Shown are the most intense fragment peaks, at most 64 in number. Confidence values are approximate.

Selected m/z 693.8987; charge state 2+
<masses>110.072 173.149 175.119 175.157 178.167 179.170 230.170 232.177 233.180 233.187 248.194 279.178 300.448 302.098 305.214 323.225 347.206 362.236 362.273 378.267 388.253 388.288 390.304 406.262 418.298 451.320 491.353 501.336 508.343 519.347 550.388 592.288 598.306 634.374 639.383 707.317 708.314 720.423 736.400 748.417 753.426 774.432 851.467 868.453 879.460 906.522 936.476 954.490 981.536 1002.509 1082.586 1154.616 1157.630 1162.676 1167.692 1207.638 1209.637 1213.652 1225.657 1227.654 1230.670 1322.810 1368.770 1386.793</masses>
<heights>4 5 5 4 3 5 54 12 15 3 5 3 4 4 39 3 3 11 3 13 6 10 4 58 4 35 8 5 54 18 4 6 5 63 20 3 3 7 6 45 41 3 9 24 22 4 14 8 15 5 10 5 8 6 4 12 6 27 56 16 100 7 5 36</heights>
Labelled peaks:
m/z 305.214: cleaved tag
m/z 378.267: a1
m/z 406.262: b1
m/z 451.320: y1
m/z 491.353: a2
m/z 501.336: b2-H2O
m/z 508.343: y2
m/z 519.347: b2
m/z 634.374: b3
m/z 639.383: y3
m/z 720.423: a4
m/z 736.400: y4-NH3
m/z 748.417: b4
m/z 753.426: y4
m/z 851.467: a5
m/z 868.453: y5
m/z 879.460: b5
m/z 936.476: b6
m/z 981.536: y6
m/z 1386.793: precursor
Assignment: (tmtpro)-TIDNMGK(tmtpro) - 0.99
Monoisotopic mass: 1385.7834 Da; Precursor mass error: -0.4 ppm; Share of listed intensity explained: 53%; Cleavages seen: 6 of 6; From protein: Amine oxidase [flavin-containing] A (MAOA, P21397); Protein positions: 130-136; Taxon: Homo sapiens; Measured neutral mass: 1385.783 Da; Order taken from the database: none

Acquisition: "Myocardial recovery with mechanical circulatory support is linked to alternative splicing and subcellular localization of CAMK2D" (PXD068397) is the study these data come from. Species sampled: Homo sapiens. The study seeks molecular signatures of myocardial recovery (reverse remodeling) after left ventricular assist device support in heart failure. Paired pre- and post-LVAD myocardial samples from responders and non-responders, plus non-failing control hearts, were profiled by RNA-seq and TMT proteomics and phosphoproteomics, with follow-up in rodent cardiomyocytes and engineered heart tissues. For digestion, trypsin was used. MS/MS acquired on Q Exactive HF-X. The software merged each recognised isotope cluster into one peak at charge 1.